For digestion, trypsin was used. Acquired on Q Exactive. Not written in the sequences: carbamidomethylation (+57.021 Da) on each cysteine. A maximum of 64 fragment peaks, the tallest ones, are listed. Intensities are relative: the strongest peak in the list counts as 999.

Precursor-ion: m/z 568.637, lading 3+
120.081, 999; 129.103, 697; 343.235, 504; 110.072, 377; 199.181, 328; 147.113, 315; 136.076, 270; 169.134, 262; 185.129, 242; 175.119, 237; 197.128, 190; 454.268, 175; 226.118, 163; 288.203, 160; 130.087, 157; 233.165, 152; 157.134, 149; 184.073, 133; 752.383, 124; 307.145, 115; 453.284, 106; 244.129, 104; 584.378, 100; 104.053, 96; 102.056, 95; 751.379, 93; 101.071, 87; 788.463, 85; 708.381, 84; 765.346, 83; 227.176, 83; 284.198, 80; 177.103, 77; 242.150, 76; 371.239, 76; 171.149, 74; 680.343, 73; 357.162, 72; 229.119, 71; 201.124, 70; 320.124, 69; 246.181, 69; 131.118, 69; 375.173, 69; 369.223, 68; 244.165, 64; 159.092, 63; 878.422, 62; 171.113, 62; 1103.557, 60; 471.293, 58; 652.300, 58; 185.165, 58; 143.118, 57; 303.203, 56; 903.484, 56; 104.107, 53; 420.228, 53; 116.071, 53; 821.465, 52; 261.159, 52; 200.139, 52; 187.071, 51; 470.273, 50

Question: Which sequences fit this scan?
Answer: ILDKMEADGFIQPVK
Posterior probability: 99%
Next best: n/a

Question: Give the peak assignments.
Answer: imm. Q at 101.07; imm. E at 102.06; imm. M at 104.05; imm. F at 120.08; y1-H2O at 129.10; y1-NH3 at 130.09; y1 at 147.11; a2 at 199.18; b2 at 227.18; y2 at 246.18; int. DGF at 320.12; y3 at 343.24; int. DKM at 375.17; y4-H2O at 453.28; y4-NH3 at 454.27; y4 at 471.29; y5 at 584.38; y7 at 788.46; y8 at 903.48